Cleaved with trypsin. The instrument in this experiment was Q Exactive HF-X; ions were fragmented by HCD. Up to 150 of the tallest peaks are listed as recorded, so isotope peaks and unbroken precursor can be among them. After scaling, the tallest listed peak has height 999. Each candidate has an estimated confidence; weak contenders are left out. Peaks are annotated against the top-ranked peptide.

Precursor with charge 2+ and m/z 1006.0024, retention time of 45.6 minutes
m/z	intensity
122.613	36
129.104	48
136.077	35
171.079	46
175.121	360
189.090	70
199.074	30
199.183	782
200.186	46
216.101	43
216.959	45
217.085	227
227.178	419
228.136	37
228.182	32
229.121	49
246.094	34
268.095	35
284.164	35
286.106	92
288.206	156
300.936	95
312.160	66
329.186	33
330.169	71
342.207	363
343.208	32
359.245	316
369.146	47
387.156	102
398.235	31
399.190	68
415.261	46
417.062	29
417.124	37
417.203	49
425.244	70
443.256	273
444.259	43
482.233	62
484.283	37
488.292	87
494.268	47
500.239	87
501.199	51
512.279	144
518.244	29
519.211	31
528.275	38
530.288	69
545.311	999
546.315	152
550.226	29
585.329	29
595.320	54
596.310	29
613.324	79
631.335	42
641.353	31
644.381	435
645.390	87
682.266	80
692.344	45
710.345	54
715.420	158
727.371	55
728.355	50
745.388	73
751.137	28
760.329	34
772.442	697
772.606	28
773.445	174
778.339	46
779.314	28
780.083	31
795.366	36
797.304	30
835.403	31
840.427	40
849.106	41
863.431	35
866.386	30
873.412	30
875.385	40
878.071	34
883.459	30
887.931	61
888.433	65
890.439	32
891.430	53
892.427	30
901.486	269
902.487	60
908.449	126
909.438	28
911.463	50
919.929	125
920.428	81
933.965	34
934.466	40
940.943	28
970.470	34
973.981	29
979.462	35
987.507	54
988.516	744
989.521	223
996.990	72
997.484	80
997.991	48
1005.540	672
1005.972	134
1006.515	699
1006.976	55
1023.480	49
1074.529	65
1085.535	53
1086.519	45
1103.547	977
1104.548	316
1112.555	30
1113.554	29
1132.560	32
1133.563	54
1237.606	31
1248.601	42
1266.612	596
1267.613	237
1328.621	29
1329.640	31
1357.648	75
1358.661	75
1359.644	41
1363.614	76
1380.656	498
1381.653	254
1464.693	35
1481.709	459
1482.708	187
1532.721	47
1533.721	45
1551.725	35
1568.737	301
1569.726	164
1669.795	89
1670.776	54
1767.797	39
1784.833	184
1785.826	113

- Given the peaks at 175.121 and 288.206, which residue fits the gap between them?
  Observed 113.085, residue mass 113.084, matched to leucine or isoleucine (L/I).

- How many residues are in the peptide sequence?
  Number of residues: 19.

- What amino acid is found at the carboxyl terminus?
  R = arginine.

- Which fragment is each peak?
  175.12 (y1 +R); 288.21 (y2 +I); 359.25 (y3 +A); 488.29 (y4 +E); 545.31 (y5 +G); 644.38 (y6 +V); 715.42 (y7 +A); 772.44 (y8 +G); 901.49 (y9 +E); 988.52 (y10 +S); 1103.55 (y11 +D); 1266.61 (y12 +Y); 1380.66 (y13 +N); 1481.71 (y14 +T); 1568.74 (y15 +S); 1669.80 (y16 +T); 835.40 (y16++); 227.18 (b2 +LI); 342.21 (b3 +D); 443.26 (b4 +T); 530.29 (b5 +S); 631.34 (b6 +T); 745.39 (b7 +N); 908.45 (b8 +Y); 1023.48 (b9 +D); 1085.54 (y11-H2O); 1086.52 (y11-NH3); 1248.60 (y12-H2O); 1551.73 (y15-NH3); 1767.80 (y17-NH3); 940.94 (y18-NH3++); 425.24 (b4-H2O); 512.28 (b5-H2O); 613.32 (b6-H2O); 727.37 (b7-H2O); 728.36 (b7-NH3); 890.44 (b8-H2O); 199.18 (a2); 415.26 (a4); 996.99 (p-H2O++); 171.08 (internal TS-H2O); 189.09 (internal TS); 199.07 (internal DT-H2O); 216.10 (internal TN); 217.09 (internal DT); 228.14 (internal GAV); 229.12 (internal ID); 312.16 (internal IDT-H2O); 330.17 (internal IDT); 417.20 (internal IDTS); 136.08 (Y immonium); 200.19 (a2 iso1); 228.18 (b2 iso1); 343.21 (b3 iso1); 444.26 (b4 iso1); 546.32 (y5 iso1); 645.39 (y6 iso1); 773.45 (y8 iso1); 902.49 (y9 iso1); 989.52 (y10 iso1); 997.48 (p-H2O++ iso1); 997.99 (p-H2O++ iso2); 1104.55 (y11 iso1); 1267.61 (y12 iso1); 1381.65 (y13 iso1); 1482.71 (y14 iso1)

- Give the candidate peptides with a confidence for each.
  1. LIDTSTNYDSEGAVGEAIR (prob. 99%)

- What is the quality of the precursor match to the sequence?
  By calculation the m/z is 1005.9844, which means an error of +17.9 ppm.

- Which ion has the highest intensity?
  m/z 545.311 is labelled y5, which refers to the last 5 residues (GEAIR), charge 1+.

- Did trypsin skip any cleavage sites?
  No missed sites.

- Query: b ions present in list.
  b2, b3, b4, b5, b6, b7, b8 and b9.